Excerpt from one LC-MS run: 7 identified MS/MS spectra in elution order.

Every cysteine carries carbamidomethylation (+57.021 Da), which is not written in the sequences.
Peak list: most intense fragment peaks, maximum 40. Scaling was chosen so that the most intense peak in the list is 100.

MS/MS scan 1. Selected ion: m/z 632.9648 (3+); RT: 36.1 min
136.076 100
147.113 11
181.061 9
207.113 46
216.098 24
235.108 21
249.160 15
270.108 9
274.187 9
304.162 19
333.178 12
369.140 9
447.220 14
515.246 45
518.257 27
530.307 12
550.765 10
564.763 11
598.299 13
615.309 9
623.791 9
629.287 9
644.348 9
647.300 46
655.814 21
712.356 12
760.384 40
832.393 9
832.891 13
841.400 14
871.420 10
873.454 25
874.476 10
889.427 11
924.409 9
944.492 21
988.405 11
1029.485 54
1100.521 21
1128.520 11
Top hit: SQEEIDNHATQNGAGLGR (prob. 90%)
Formula: C75H121N27O31
Error: +0.2 ppm
Backbone bonds with an ion: 9 of 17
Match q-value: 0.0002
Observed mass: 1895.873 Da
Peak annotations:
136.076 100 ?
147.113 11 ?
181.061 9 ?
207.113 46 ?
216.098 24 b2
235.108 21 ?
249.160 15 ?
270.108 9 ?
274.187 9 ?
304.162 19 ?
333.178 12 ?
369.140 9 ?
447.220 14 ?
515.246 45 ?
518.257 27 y15+++
530.307 12 y6
550.765 10 ?
564.763 11 ?
598.299 13 y12++
615.309 9 ?
623.791 9 ?
629.287 9 ?
644.348 9 y7
647.300 46 y13-NH3++
655.814 21 y13++
712.356 12 y14++
760.384 40 ?
832.393 9 y16-H2O++
832.891 13 y16-NH3++
841.400 14 y16++
871.420 10 ?
873.454 25 y9
874.476 10 ?
889.427 11 ?
924.409 9 ?
944.492 21 y10
988.405 11 ?
1029.485 54 ?
1100.521 21 ?
1128.520 11 ?

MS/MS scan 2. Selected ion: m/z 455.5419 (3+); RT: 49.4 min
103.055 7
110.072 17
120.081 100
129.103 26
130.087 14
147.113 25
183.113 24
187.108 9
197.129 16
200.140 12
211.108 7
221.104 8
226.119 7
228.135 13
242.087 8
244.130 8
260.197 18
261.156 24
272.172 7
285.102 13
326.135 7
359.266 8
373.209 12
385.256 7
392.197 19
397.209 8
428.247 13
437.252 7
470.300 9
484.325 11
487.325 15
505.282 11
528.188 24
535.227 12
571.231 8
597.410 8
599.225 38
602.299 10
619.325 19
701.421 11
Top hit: HM(+15.99)ENAFNLMNK (prob. 99%)
Formula: C57H89N17O18S2
Error: +1.9 ppm
Backbone bonds with an ion: 8 of 10
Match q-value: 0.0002
Observed mass: 1363.604 Da
Peak annotations:
103.055 7 ?
110.072 17 immonium H
120.081 100 immonium F
129.103 26 y1-H2O
130.087 14 y1-NH3
147.113 25 y1
183.113 24 ?
187.108 9 ?
197.129 16 ?
200.140 12 int. NL-CO
211.108 7 ?
221.104 8 b2-CH4SO
226.119 7 ?
228.135 13 int. NL
242.087 8 ?
244.130 8 y2-NH3
260.197 18 ?
261.156 24 y2
272.172 7 ?
285.102 13 b2
326.135 7 ?
359.266 8 ?
373.209 12 ?
385.256 7 ?
392.197 19 y3
397.209 8 ?
428.247 13 ?
437.252 7 ?
470.300 9 ?
484.325 11 ?
487.325 15 ?
505.282 11 y4
528.188 24 b4
535.227 12 b5-CH4SO
571.231 8 a5
597.410 8 ?
599.225 38 b5
602.299 10 y5-NH3
619.325 19 y5
701.421 11 ?

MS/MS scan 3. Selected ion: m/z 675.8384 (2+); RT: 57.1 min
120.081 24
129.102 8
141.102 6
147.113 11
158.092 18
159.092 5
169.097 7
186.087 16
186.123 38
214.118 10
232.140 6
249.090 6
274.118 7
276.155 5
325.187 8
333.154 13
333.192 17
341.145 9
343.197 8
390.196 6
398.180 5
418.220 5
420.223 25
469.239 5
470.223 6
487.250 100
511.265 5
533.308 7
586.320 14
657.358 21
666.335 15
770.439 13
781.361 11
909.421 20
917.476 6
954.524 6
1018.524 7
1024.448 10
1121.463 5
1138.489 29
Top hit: NAFTM(+15.99)IAVPNEK (prob. 99%)
Formula: C59H95N15O19S
Error: -2.0 ppm
Backbone bonds with an ion: 10 of 11
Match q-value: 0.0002
Observed mass: 1349.662 Da
Peak annotations:
120.081 24 immonium F
129.102 8 y1-H2O
141.102 6 ?
147.113 11 y1
158.092 18 a2
159.092 5 ?
169.097 7 ?
186.087 16 b2
186.123 38 ?
214.118 10 ?
232.140 6 ?
249.090 6 int. TM(+15.99)
274.118 7 ?
276.155 5 y2
325.187 8 ?
333.154 13 b3
333.192 17 ?
341.145 9 int. PNE
343.197 8 ?
390.196 6 y3
398.180 5 ?
418.220 5 ?
420.223 25 ?
469.239 5 y4-H2O
470.223 6 y4-NH3
487.250 100 y4
511.265 5 ?
533.308 7 ?
586.320 14 y5
657.358 21 y6
666.335 15 ?
770.439 13 y7
781.361 11 ?
909.421 20 ?
917.476 6 y8
954.524 6 y9-CH4SO
1018.524 7 y9
1024.448 10 ?
1121.463 5 ?
1138.489 29 ?
Further peaks fit a co-eluting peptide: NVNDGADTFWGR (2+), giving b2 214.118, y2 232.140, y3 418.220, y5 666.335, y6 781.361, y8 909.421, y9 1024.448, y10 1138.489

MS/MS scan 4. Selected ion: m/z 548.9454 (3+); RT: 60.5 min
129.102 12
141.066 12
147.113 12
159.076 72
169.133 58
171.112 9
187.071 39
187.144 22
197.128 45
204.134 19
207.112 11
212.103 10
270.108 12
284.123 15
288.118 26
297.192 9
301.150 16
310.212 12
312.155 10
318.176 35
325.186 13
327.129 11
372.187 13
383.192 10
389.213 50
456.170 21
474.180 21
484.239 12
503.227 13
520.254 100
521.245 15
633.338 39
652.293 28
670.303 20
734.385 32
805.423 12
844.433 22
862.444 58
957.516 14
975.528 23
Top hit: DATGEPVIGATIMANGK (prob. 99%)
Formula: C69H117N19O25S
Error: -2.7 ppm
Backbone bonds with an ion: 13 of 16
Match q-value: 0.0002
Observed mass: 1643.814 Da
Peak annotations:
129.102 12 y1-H2O
141.066 12 ?
147.113 12 y1
159.076 72 a2
169.133 58 int. PV-CO
171.112 9 int. IG
187.071 39 b2
187.144 22 ?
197.128 45 int. PV
204.134 19 y2
207.112 11 ?
212.103 10 ?
270.108 12 b3-H2O
284.123 15 int. GEP
288.118 26 b3
297.192 9 ?
301.150 16 y3-NH3
310.212 12 int. PVI
312.155 10 ?
318.176 35 y3
325.186 13 ?
327.129 11 b4-H2O
372.187 13 y4-NH3
383.192 10 int. GEPV
389.213 50 y4
456.170 21 b5-H2O
474.180 21 b5
484.239 12 ?
503.227 13 y5-NH3
520.254 100 y5
521.245 15 ?
633.338 39 y6
652.293 28 b7-H2O
670.303 20 b7
734.385 32 y7
805.423 12 y8
844.433 22 y9-H2O
862.444 58 y9
957.516 14 y10-H2O
975.528 23 y10

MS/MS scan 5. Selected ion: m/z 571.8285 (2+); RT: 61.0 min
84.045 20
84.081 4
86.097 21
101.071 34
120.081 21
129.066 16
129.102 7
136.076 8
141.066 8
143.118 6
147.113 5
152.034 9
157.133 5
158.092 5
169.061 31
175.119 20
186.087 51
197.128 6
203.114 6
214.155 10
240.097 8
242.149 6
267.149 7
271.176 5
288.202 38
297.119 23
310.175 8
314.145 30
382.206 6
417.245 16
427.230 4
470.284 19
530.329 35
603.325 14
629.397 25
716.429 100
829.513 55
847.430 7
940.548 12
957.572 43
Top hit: GQQLSVLEIR (prob. 99%)
Formula: C49H87N15O16
Error: -2.7 ppm
Backbone bonds with an ion: 8 of 9
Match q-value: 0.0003
Observed mass: 1141.642 Da
Peak annotations:
84.045 20 immonium E-H2O
84.081 4 ?
86.097 21 immonium L/I
101.071 34 immonium Q
120.081 21 ?
129.066 16 ?
129.102 7 ?
136.076 8 ?
141.066 8 ?
143.118 6 ?
147.113 5 ?
152.034 9 ?
157.133 5 ?
158.092 5 a2
169.061 31 b2-NH3
175.119 20 y1
186.087 51 b2
197.128 6 ?
203.114 6 ?
214.155 10 int. QL-CO
240.097 8 ?
242.149 6 int. QL
267.149 7 ?
271.176 5 y2-NH3
288.202 38 y2
297.119 23 b3-NH3
310.175 8 ?
314.145 30 b3
382.206 6 ?
417.245 16 y3
427.230 4 b4
470.284 19 y8-H2O++
530.329 35 y4
603.325 14 ?
629.397 25 y5
716.429 100 y6
829.513 55 y7
847.430 7 ?
940.548 12 y8-NH3
957.572 43 y8

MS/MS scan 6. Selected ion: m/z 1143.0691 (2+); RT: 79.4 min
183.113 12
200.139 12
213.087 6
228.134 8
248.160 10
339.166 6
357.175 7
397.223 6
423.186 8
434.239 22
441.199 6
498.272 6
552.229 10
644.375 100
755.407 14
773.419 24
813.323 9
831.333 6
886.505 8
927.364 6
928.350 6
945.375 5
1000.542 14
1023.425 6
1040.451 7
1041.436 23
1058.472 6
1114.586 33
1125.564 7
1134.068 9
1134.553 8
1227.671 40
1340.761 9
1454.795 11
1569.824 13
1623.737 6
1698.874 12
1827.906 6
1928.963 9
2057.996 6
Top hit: QVETEEDNIINNIEPLWTK (prob. 99%)
Formula: C100H157N25O36
Error: +0.6 ppm
Backbone bonds with an ion: 15 of 18
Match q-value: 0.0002
Observed mass: 2284.124 Da
Peak annotations:
183.113 12 ?
200.139 12 a2
213.087 6 ?
228.134 8 b2
248.160 10 y2
339.166 6 b3-H2O
357.175 7 b3
397.223 6 int. PLW
423.186 8 ?
434.239 22 y3
441.199 6 b4-NH3
498.272 6 int. PLWT
552.229 10 ?
644.375 100 y5
755.407 14 y6-H2O
773.419 24 y6
813.323 9 b7-H2O
831.333 6 b7
886.505 8 y7
927.364 6 b8-H2O
928.350 6 b8-NH3
945.375 5 b8
1000.542 14 y8
1023.425 6 ?
1040.451 7 b9-H2O
1041.436 23 b9-NH3
1058.472 6 b9
1114.586 33 y9
1125.564 7 ?
1134.068 9 parent-H2O++
1134.553 8 parent-NH3++
1227.671 40 y10
1340.761 9 y11
1454.795 11 y12
1569.824 13 y13
1623.737 6 b14-H2O
1698.874 12 y14
1827.906 6 y15
1928.963 9 y16
2057.996 6 y17

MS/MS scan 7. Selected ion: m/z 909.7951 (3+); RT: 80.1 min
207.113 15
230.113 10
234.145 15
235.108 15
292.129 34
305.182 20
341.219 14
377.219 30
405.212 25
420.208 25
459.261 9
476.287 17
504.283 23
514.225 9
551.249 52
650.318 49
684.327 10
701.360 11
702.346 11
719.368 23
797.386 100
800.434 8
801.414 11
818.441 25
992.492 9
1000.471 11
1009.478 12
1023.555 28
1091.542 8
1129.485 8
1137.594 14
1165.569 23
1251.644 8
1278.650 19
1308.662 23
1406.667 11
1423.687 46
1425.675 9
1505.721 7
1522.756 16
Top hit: YAGLVSQVGTTQVDGNNLLFVMDASK (prob. 99%)
Formula: C119H191N31O40S
Error: +1.8 ppm
Backbone bonds with an ion: 18 of 25
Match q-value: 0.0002
Observed mass: 2726.363 Da
Peak annotations:
207.113 15 a2
230.113 10 int. TQ
234.145 15 y2
235.108 15 b2
292.129 34 b3
305.182 20 y3
341.219 14 int. NLL
377.219 30 a4
405.212 25 b4
420.208 25 y4
459.261 9 ?
476.287 17 a5
504.283 23 b5
514.225 9 ?
551.249 52 y5
650.318 49 y6
684.327 10 ?
701.360 11 b7-H2O
702.346 11 b7-NH3
719.368 23 b7
797.386 100 y7
800.434 8 b8-H2O
801.414 11 b8-NH3
818.441 25 b8
992.492 9 ?
1000.471 11 ?
1009.478 12 ?
1023.555 28 y9
1091.542 8 ?
1129.485 8 ?
1137.594 14 y10
1165.569 23 ?
1251.644 8 y11
1278.650 19 ?
1308.662 23 y12
1406.667 11 y13-NH3
1423.687 46 y13
1425.675 9 ?
1505.721 7 y14-NH3
1522.756 16 y14

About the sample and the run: Species sampled: Segatella baroniae B14. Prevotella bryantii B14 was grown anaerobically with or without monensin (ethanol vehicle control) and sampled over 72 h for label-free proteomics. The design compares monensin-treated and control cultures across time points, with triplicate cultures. Recorded for this sample: strain: B14; material: cells; medium: M2-B. Digestion was done with trypsin. How were the spectra acquired? On Q Exactive HF, using HCD.